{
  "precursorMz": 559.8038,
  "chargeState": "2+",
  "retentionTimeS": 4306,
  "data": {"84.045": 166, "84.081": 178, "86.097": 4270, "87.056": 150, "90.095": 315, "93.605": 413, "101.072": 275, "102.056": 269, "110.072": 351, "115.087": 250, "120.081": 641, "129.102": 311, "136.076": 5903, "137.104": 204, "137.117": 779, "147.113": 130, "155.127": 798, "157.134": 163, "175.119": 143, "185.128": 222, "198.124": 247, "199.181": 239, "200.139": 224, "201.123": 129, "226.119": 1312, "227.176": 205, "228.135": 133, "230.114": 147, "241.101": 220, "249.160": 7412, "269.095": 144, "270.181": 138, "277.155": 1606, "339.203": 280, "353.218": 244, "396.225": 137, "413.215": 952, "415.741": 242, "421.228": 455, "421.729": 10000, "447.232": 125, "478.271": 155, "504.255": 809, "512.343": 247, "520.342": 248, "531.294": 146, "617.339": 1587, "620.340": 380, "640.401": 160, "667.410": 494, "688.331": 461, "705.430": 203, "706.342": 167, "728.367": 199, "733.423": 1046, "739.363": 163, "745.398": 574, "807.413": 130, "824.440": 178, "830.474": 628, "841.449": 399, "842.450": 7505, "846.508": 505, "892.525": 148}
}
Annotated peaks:
155.127: y(1)
447.232: y(3)
504.255: y(4)
617.339: y(5)
745.398: y(6)
842.450: y(7)
421.729: y(7)++
478.271: y(8)++
277.155: b(2)
137.117: y(1)-H2O
728.367: y(6)-NH3
824.440: y(7)-H2O
413.215: y(7)-NH3++
249.160: a(2)
198.124: internal PQ-CO
226.119: internal PQ
339.203: internal LPQ
396.225: internal PQLG
688.331: internal PQLGYE
84.045: imm. E-H2O
86.097: imm. L/I
101.072: imm. Q
102.056: imm. E
136.076: imm. Y
Peptide matches:
* YLPQLGYEK[+8.0142] | secure
Formula: C47[13C]6H79N9[15N]2O15
Backbone bonds with an ion: 7 of 8
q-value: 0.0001
Organism: Drosophila melanogaster

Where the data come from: Sample species: Drosophila melanogaster. Sample details: strain: S2R+; material: cells; silac mix: Hakai knockdown (heavy) vs lacZ control knockdown (light), forward. For digestion, trypsin was used. Instrument: Q Exactive Plus, HCD.